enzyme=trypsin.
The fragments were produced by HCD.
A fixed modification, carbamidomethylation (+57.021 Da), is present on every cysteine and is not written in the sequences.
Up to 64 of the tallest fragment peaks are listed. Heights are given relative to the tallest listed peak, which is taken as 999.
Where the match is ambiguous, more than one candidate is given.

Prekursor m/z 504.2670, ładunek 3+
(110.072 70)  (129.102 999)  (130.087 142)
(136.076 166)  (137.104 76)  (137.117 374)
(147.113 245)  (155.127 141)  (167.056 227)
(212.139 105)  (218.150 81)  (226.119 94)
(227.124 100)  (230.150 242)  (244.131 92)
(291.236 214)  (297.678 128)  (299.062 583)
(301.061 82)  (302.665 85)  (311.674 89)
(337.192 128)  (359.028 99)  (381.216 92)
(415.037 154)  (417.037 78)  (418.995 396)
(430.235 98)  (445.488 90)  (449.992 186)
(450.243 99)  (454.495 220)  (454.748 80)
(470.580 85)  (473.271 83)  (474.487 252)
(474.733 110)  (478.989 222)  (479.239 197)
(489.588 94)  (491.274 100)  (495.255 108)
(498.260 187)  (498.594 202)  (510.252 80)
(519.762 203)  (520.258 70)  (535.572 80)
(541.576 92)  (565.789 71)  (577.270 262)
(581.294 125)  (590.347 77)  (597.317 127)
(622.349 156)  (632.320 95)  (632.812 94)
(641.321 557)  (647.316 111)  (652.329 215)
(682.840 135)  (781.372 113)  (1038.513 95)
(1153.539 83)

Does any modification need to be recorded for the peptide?
Yes. Mods: deamidation on N4.

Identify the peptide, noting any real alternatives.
{"TKKN(+0.98)KEEAAEYAK": "99%"}

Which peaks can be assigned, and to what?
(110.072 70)[n/a]  (129.102 999)[y1-H2O]  (130.087 142)[y1-NH3]
(136.076 166)[imm. Y]  (137.104 76)[n/a]  (137.117 374)[n/a]
(147.113 245)[y1]  (155.127 141)[n/a]  (167.056 227)[n/a]
(212.139 105)[b2-H2O]  (218.150 81)[y2]  (226.119 94)[n/a]
(227.124 100)[n/a]  (230.150 242)[b2]  (244.131 92)[n/a]
(291.236 214)[n/a]  (297.678 128)[n/a]  (299.062 583)[n/a]
(301.061 82)[n/a]  (302.665 85)[n/a]  (311.674 89)[n/a]
(337.192 128)[n/a]  (359.028 99)[n/a]  (381.216 92)[y3]
(415.037 154)[n/a]  (417.037 78)[n/a]  (418.995 396)[n/a]
(430.235 98)[b7²⁺]  (445.488 90)[n/a]  (449.992 186)[n/a]
(450.243 99)[n/a]  (454.495 220)[n/a]  (454.748 80)[n/a]
(470.580 85)[y12³⁺]  (473.271 83)[b4]  (474.487 252)[n/a]
(474.733 110)[n/a]  (478.989 222)[n/a]  (479.239 197)[n/a]
(489.588 94)[n/a]  (491.274 100)[n/a]  (495.255 108)[n/a]
(498.260 187)[precursor-H2O³⁺]  (498.594 202)[precursor-NH3³⁺]  (510.252 80)[y4]
(519.762 203)[y9²⁺]  (520.258 70)[n/a]  (535.572 80)[n/a]
(541.576 92)[n/a]  (565.789 71)[b10²⁺]  (577.270 262)[y10²⁺]
(581.294 125)[y5]  (590.347 77)[n/a]  (597.317 127)[n/a]
(622.349 156)[n/a]  (632.320 95)[y11-H2O²⁺]  (632.812 94)[y11-NH3²⁺]
(641.321 557)[y11²⁺]  (647.316 111)[b11²⁺]  (652.329 215)[y6]
(682.840 135)[b12²⁺]  (781.372 113)[y7]  (1038.513 95)[y9]
(1153.539 83)[y10]